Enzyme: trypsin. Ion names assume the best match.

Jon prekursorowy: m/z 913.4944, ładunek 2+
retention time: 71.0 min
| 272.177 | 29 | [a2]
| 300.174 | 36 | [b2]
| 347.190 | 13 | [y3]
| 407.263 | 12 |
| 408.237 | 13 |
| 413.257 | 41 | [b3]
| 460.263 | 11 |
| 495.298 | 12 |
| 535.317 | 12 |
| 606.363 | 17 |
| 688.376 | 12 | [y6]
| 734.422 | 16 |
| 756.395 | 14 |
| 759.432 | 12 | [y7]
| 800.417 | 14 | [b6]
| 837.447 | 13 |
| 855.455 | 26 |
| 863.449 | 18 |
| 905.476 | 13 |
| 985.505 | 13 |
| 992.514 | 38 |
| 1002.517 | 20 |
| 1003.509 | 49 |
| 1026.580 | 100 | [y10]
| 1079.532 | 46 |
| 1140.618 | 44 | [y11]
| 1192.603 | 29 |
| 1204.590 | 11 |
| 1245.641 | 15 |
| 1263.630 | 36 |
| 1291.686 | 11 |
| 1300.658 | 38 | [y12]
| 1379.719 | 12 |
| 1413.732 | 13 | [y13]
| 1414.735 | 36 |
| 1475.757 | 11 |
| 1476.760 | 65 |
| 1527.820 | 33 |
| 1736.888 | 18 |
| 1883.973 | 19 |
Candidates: {"WLLLC[Carbamidomethyl]NPGLADLIAEK": "near certain"}
Mods: carbamidomethylation on C5; Chemical formula: C84H136N20O23S; Monoisotopic mass: 1824.9808 Da; Error: -3.6 ppm; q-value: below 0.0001; Neutral mass: 1824.974 Da; Residues the ladder does not order: W1-L2, P7-L9, D11-I13, A14-K16
Likely also present: GQLTIDQVFPYPSVLSEEQAQFLK/3 at m/z 913.14, with 407.263 y3; 606.363 y5; 734.422 y6; 855.455 b8; 1079.532 y9; 1291.686 y11